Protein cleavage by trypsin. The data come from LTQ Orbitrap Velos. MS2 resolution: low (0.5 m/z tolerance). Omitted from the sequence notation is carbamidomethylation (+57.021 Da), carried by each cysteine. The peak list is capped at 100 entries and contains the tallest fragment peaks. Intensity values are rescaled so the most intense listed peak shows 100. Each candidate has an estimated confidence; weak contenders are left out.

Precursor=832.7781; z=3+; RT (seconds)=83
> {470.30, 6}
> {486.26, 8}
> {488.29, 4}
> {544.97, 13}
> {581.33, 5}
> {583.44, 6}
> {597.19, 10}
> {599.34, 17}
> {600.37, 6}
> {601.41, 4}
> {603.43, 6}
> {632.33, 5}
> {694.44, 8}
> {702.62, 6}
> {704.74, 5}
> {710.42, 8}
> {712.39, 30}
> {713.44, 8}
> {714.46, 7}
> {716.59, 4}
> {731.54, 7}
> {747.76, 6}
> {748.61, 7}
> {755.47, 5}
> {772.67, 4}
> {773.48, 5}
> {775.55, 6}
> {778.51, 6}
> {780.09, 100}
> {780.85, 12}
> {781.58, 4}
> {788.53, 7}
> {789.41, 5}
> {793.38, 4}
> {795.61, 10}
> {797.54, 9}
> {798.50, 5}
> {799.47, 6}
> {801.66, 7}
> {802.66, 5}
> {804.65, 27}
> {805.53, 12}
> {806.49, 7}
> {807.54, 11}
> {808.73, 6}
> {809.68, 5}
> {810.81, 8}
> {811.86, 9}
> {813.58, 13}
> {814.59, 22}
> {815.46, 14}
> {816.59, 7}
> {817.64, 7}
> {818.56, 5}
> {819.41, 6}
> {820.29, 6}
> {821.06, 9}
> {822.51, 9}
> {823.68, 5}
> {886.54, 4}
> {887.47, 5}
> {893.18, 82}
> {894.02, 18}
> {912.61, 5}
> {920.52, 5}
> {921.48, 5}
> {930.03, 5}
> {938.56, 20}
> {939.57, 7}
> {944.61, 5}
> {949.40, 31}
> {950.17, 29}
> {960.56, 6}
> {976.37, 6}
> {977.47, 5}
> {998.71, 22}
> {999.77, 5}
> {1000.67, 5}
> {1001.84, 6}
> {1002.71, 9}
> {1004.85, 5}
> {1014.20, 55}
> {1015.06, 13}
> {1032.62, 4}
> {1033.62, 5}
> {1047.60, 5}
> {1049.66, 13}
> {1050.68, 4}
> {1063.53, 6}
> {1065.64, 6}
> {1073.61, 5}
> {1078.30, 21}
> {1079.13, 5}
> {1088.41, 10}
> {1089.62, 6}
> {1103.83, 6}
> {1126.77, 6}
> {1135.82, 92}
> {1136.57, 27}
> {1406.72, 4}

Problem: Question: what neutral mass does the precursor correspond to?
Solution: Evaluating 3 × (m/z − 1.00728) gives 2495.312 Da.

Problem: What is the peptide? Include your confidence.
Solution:
#1 IIDGAELLIPM(+15.99)AGLINKDDELAR, 0.99

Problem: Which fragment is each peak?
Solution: 780.09 y14^2, 1135.82 y21^2, 893.18 y16^2, 1014.20 y18^2, 949.40 y17^2, 712.39 b7 or b14^2, 1078.30 y20^2, 938.56 b9, 599.34 b6, 1049.66 y19^2, 807.54 b8-18, 797.54 a8, 939.57 b9 iso1, 808.73 b8-18 iso1, 960.56 y8, 600.37 b6 iso1, 603.43 y5, 1073.61 y9, 581.33 b6-18, 488.29 y4